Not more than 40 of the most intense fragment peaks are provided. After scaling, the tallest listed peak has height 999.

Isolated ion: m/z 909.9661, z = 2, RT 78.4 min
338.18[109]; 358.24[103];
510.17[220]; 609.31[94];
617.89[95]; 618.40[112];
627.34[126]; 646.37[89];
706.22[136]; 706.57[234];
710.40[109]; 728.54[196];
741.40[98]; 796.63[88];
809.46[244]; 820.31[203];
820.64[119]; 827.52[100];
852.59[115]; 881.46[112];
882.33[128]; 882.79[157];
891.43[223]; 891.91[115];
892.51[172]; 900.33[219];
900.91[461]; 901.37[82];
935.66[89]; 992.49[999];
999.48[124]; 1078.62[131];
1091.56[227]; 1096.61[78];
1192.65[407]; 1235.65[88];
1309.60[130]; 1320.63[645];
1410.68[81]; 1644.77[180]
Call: LGGSAIQTVGDNPVTAYR (0.99)
Calculated monoisotopic mass: 1817.9272 Da
Intensity explained: 71%
Cleavages seen: 12 of 17
Protein match: Uncharacterized protein (AB1Y20_005533, A0AB34J6U4)
Residues: 27-44
Termini: one end was not made by the enzyme
Peaks accounted for: y2 (338.18), a5 (358.24), y4 (510.17), y5 or b7-H2O (609.31), b7 (627.34), y6 (706.57), b8-H2O (710.40), b8 (728.54), y15 2+ (796.63), b9-H2O (809.46), y7 (820.31), b9 (827.52), parent-H2O 2+ (900.91), y8 (935.66), y9 (992.49), b11 (999.48), y10 (1091.56), b12-NH3 (1096.61), y11 (1192.65), b14 (1309.60), y12 (1320.63), b15 (1410.68), b17 (1644.77)

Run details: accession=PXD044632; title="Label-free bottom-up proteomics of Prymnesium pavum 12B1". Sample source (organism): Prymnesium parvum. Experimental condition: strain: 12B1; material: lyophilized cell pellet; extract: tryptic peptides (urea/SDS lysate). The proteins were cleaved with trypsin. Spectra were acquired by CID fragmentation; the instrument was Orbitrap Fusion. Low-resolution MS/MS; allow 0.5 m/z on fragment masses.